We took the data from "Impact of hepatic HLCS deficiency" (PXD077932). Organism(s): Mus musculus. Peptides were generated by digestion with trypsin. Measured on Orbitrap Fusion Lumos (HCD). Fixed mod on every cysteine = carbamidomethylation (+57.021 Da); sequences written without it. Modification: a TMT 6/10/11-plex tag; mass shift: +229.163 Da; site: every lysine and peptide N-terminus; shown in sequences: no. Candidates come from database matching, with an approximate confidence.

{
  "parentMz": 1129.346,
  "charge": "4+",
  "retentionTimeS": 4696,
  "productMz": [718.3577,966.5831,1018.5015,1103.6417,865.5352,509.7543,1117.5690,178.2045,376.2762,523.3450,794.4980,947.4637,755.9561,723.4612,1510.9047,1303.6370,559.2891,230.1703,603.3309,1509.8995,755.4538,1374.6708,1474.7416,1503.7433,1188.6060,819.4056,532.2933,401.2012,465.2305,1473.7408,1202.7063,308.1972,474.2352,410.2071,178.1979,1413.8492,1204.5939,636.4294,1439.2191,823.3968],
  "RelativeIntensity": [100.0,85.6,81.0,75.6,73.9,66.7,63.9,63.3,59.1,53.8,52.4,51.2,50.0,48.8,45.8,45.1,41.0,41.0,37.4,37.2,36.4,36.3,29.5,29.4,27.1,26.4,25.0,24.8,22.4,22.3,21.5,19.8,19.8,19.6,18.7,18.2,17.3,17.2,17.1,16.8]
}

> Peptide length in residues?
39 amino acid residues.

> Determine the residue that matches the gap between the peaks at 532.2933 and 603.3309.
A residue mass of 71.0371, that of alanine (A), matches the observed gap of 71.0376.

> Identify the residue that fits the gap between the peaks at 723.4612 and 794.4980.
The interval measures 71.0368 and matches alanine (A), residue mass 71.0371.

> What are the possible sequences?
SGSAADTQAVADAVTYQLGFHSIELNEPPLVHTAASLFK
Chance of being right: 99%
Other contenders: -

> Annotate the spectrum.
y1 (376.2762); y2 (523.3450); y3 (636.4294); y4 (723.4612); y5 (794.4980); y6 (865.5352); y7 (966.5831); y8 (1103.6417); y9 (1202.7063); y12 (1509.8995); y12^2+ (755.4538); b4 (532.2933); b5 (603.3309); b6 (718.3577); b7 (819.4056); b8 (947.4637); b9 (1018.5015); b10 (1117.5690); b11 (1188.6060); b12 (1303.6370); b13 (1374.6708); b14 (1473.7408); internal PPL (308.1972); whole tag (230.1703); y12^2+ 13C (755.9561); b14 13C (1474.7416); y12 13C (1510.9047)

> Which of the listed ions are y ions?
y1, y2, y3, y4, y5, y6, y7, y8, y9 and y12.